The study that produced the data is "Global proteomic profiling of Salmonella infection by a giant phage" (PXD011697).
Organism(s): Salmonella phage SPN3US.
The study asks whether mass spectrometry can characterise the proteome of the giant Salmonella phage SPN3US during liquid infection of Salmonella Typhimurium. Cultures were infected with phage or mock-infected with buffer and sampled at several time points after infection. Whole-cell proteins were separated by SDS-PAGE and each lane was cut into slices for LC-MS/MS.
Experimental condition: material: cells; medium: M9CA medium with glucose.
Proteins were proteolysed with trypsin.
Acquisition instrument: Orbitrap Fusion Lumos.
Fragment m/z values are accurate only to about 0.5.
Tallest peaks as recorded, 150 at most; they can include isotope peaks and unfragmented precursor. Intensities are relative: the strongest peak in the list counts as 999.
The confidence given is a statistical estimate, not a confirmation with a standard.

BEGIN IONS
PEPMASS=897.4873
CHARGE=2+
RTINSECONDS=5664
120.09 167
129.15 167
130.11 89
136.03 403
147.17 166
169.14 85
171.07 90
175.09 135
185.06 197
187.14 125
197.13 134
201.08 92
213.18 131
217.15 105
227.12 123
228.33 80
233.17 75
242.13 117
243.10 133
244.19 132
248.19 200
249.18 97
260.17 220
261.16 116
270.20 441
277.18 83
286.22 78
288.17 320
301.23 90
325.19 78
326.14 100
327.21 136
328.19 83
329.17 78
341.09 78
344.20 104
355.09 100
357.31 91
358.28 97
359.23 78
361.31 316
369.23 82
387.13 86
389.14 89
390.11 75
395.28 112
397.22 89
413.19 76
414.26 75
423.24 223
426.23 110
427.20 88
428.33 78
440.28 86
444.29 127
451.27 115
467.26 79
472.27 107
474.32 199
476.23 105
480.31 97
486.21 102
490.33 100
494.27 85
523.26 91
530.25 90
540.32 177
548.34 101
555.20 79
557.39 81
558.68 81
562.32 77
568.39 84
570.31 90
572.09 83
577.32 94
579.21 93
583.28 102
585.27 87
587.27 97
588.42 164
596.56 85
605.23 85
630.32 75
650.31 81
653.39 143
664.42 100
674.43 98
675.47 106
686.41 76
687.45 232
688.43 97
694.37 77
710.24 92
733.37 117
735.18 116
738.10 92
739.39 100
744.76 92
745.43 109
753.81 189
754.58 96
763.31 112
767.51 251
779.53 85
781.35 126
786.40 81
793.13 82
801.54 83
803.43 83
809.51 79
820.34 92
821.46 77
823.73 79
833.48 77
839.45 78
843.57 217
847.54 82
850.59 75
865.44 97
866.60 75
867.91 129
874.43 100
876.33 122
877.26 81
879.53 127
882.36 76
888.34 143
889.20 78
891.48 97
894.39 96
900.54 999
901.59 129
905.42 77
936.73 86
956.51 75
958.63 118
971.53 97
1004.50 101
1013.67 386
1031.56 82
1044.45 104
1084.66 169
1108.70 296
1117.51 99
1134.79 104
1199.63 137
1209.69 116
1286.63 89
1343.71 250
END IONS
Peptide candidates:
1. SSLYGSDALGGVVNIITK (99%)
Calculated mass: 1792.9571 Da
Intensity explained: 35%
Backbone bonds with an ion: 14 of 17
Cleavage: one end was not made by the enzyme
Stretches of unproven order: G5-S6, G11-V12
Marked peaks: {"147.17": "y1", "248.19": "y2", "361.31": "y3", "474.32": "y4", "588.42": "y5", "687.45": "y6", "843.57": "y8", "900.54": "y9", "1013.67": "y10", "1084.66": "y11", "1199.63": "y12", "1343.71": "y14", "175.09": "b2", "288.17": "b3", "451.27": "b4", "710.24": "b7", "781.35": "b8", "894.39": "b9", "129.15": "y1-H2O", "344.20": "y3-NH3", "270.20": "b3-H2O", "490.33": "b5-H2O", "577.32": "b6-H2O", "763.31": "b8-H2O", "260.17": "a3", "423.24": "a4", "480.31": "a5", "136.03": "immonium Y", "688.43": "y6 iso1", "901.59": "y9 iso1"}